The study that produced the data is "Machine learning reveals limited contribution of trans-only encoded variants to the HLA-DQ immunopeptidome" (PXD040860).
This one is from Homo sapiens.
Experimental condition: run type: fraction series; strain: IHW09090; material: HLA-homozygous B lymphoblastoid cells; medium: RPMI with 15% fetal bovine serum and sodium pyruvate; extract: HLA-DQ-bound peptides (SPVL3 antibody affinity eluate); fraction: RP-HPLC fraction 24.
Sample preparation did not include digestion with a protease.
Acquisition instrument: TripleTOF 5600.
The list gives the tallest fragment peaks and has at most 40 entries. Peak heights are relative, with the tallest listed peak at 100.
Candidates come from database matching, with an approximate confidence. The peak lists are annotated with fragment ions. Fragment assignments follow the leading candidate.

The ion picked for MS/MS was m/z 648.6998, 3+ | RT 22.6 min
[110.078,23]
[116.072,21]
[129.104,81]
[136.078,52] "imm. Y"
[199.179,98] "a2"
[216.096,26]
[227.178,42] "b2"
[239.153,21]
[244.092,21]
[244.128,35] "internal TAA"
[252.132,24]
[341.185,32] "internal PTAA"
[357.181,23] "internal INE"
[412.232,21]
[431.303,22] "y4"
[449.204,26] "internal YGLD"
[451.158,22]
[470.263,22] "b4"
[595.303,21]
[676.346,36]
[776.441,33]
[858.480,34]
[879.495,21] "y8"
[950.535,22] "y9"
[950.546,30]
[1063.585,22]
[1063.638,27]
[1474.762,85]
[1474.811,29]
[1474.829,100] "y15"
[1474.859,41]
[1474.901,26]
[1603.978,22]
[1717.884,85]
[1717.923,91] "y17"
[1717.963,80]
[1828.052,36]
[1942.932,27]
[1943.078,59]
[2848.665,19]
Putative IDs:
1. IINEPTAAAIAYGLDKKVG (90%)
Mods: none
Elemental formula: C88H146N22O27
Mass error: +2.5 ppm
Explained intensity: 38%
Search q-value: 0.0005
Protein match: Heat shock cognate 71 kDa protein (HSPA8, P11142)
Protein positions: 172-190
Order not fixed by the main ion series: N3-E4, P5-I10, Y12-D15, K16-G19